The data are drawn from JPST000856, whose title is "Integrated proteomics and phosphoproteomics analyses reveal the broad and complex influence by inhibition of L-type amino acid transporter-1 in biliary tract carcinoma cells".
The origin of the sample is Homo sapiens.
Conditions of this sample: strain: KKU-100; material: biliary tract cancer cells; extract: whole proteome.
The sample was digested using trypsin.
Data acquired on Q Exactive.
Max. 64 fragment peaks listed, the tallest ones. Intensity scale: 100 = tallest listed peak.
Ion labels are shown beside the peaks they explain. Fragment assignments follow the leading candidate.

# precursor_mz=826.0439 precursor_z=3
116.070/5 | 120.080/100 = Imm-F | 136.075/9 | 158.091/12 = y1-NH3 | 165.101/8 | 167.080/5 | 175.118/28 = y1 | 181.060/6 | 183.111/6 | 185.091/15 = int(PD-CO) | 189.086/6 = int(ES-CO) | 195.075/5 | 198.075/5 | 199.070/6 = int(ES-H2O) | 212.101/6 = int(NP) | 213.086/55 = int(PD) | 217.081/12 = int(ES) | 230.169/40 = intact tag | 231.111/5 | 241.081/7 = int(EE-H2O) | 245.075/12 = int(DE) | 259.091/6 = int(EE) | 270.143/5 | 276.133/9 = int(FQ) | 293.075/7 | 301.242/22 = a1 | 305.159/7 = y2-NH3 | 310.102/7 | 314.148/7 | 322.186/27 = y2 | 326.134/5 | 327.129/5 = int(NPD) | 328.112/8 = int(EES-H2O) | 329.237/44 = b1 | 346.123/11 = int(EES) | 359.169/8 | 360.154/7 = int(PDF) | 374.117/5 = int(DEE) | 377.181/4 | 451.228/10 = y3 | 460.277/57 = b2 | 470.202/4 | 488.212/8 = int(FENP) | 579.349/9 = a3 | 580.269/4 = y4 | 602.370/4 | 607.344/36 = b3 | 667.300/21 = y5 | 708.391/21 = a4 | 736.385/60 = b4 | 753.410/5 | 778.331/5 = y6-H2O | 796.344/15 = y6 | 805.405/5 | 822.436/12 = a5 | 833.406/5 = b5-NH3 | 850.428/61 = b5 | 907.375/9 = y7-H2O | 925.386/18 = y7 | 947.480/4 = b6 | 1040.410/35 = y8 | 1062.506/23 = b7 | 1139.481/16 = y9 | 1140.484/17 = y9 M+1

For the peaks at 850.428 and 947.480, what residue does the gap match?
For a gap of 97.052, the match is proline (P), with residue mass 97.053.

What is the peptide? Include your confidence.
[TMT6plex]-VMFENPDFQVDEESEEFR [0.99]

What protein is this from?
Nucleolar protein 10 (NOL10, Q9BSC4), residues 487 to 504.

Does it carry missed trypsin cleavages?
Zero.

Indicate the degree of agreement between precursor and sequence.
The error is -0.2 ppm relative to the theoretical m/z of 826.0440.

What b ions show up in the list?
b1, b2, b3, b4, b5, b6 and b7.